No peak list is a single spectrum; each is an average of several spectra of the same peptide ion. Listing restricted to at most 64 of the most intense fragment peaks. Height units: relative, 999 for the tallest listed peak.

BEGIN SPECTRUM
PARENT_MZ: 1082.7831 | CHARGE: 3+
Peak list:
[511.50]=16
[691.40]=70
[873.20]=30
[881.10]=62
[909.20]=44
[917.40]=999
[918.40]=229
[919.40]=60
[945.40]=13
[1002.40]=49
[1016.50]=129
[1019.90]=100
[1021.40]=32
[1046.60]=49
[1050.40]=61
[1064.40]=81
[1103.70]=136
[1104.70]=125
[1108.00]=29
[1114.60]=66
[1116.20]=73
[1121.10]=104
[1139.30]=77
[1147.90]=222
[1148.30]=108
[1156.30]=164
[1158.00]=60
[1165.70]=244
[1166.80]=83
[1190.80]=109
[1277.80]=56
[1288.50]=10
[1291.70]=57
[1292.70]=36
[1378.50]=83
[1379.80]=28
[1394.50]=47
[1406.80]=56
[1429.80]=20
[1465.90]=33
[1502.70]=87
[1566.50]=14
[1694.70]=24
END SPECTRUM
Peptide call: TENDSNEDDKEEC[+57.0215]QSSSTSSVPESTASTPK
Conf.: 99%
Chemical formula: C125H200N36O63S
Monoisotopic mass: 3245.3274 Da
Explained intensity: 66%
From protein: Probable RNA exonuclease C9B6.11c (SPBC9B6.11c, Q9Y7M8)
Protein positions: 349-378
Organism: Schizosaccharomyces pombe
Order taken from the database: T1-D4, S5-K10, E11-C13, P22-E23, S24-K30
Labelled peaks: [(917.40, "y9"), (1165.70, "b21^2"), (918.40, "y9+i"), (1156.30, "b21-18^2"), (1103.70, "y11"), (1016.50, "y10"), (1190.80, "y12"), (1148.30, "b10"), (1019.90, "b18-18^2"), (1378.50, "y14"), (1116.20, "b20^2"), (691.40, "y7"), (1050.40, "y20^2"), (1291.70, "y13"), (1002.40, "b9-18"), (1394.50, "y26^2"), (1292.70, "y13+i"), (1465.90, "y15"), (1694.70, "b14"), (1566.50, "b13")]

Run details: organism=Schizosaccharomyces pombe. The peptide ions were fragmented by CID. The fragment scans are low resolution (about ±0.5 m/z).